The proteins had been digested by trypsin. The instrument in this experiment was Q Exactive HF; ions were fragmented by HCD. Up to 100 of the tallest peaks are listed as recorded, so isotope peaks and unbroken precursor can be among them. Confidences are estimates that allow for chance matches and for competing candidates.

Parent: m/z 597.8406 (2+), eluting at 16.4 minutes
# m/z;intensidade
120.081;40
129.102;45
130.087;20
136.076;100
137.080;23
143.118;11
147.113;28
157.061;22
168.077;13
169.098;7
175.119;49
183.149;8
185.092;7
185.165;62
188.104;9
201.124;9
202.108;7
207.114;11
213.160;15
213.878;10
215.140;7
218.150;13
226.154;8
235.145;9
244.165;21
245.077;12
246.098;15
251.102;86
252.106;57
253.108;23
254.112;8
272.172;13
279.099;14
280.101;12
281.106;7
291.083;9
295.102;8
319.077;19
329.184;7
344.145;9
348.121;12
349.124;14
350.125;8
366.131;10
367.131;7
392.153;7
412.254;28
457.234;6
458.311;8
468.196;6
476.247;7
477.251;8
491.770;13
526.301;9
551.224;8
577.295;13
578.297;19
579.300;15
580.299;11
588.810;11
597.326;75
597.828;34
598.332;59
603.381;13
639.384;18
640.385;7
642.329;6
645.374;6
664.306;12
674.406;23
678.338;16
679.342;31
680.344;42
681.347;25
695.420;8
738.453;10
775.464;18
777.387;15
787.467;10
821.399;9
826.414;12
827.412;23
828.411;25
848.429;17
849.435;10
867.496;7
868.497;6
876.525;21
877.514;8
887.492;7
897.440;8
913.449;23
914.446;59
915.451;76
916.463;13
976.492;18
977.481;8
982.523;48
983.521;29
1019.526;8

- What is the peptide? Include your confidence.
  LVDEVLNPAPK
Confidence: very strong, 99%
Other contenders: none close

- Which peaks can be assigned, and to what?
  129.10 [y1-H2O] | 130.09 [y1-NH3] | 147.11 [y1] | 185.17 [a2] | 213.16 [b2] | 226.15 [y2-H2O] | 244.17 [y2] | 412.25 [y4] | 457.23 [b4] | 491.77 [y9^2] | 526.30 [y5] | 639.38 [y6] | 640.39 [y6 isotope] | 738.45 [y7] | 867.50 [y8] | 868.50 [y8 isotope] | 982.52 [y9] | 983.52 [y9 isotope]

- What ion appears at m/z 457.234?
  That peak, m/z 457.234, is b4: the first 4 residues (LVDE), charge 1+.

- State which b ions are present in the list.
  b2 and b4.

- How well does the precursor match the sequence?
  Referenced to the computed m/z of 597.8401, the error is +0.9 ppm.

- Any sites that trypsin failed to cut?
  Zero missed sites.